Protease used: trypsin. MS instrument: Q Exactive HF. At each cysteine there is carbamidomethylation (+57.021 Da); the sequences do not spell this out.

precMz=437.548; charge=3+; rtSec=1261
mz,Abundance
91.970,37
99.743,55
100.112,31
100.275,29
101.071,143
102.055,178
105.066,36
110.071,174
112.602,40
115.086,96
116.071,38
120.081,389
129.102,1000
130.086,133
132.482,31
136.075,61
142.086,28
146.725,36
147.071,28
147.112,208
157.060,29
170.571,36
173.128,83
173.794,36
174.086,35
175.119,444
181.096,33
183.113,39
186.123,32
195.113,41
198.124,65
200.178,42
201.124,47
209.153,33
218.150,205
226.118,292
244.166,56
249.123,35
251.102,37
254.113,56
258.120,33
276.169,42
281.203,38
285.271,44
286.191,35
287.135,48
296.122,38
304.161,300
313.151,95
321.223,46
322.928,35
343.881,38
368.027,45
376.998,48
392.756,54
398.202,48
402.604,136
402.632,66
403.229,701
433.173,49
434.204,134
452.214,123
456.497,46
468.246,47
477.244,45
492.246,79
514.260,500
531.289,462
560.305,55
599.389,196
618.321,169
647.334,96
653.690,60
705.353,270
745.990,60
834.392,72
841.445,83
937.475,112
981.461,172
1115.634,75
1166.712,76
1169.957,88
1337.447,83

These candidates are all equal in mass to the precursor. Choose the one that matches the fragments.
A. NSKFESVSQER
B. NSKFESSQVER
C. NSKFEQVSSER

B, NSKFESSQVER. Counting the matched b and y ions gives 7 for A, 9 for B and 6 for C.

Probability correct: 99%
Ion assignments: 403.229: y(3), 514.260: y(4)-NH3, 531.289: y(4), 175.119: y(1), 120.081: imm. F, 304.161: y(2), 705.353: y(6), 102.055: imm. E, 981.461: y(8), 618.321: y(5), 101.071: imm. Q, 313.151: b(3)-NH3, 492.246: internal SKFE, 834.392: y(7), 287.135: y(2)-NH3, 477.244: b(4), 174.086: a(2)